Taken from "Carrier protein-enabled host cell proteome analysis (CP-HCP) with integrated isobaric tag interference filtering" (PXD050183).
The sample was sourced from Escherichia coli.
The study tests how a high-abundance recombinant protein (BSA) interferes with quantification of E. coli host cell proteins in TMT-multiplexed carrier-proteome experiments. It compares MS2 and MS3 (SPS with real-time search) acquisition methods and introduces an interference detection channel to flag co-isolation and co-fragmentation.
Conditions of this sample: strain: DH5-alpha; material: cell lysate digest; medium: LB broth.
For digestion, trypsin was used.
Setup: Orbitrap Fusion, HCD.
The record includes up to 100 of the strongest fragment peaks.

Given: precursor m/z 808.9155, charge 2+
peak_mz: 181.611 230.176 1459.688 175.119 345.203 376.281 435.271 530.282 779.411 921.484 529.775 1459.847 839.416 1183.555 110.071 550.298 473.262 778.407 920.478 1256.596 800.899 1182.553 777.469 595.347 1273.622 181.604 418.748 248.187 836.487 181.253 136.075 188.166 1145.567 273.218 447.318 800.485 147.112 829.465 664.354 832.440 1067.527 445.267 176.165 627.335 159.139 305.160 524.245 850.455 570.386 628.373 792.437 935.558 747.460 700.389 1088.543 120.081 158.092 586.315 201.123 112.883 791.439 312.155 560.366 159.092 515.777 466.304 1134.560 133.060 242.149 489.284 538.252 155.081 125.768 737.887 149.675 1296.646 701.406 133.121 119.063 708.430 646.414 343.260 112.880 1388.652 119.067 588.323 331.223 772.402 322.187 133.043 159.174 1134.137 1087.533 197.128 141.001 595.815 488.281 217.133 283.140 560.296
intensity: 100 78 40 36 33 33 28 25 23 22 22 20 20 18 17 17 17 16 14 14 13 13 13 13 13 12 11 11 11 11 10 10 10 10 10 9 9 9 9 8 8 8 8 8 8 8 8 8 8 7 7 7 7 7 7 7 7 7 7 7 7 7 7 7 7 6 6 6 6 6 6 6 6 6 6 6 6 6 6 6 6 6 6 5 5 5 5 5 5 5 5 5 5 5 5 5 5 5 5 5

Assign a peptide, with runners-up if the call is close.
[TMT6plex]-DQGPPDLDDIFR
Confidence: confident
Other candidates: none in contention

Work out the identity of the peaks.
120.081 = imm. F; 158.092 = y1-17; 175.119 = y1; 283.140 = int. QGP; 305.160 = y2-17; 322.187 = y2; 345.203 = b1; 435.271 = y3; 445.267 = a2; 473.262 = b2; 530.282 = b3; 538.252 = int. PPDLD; 550.298 = y4; 627.335 = b4; 778.407 = y6; 839.416 = b6; 1067.527 = b8; 1087.533 = y9; 1182.553 = b9; 1183.555 = b9 iso1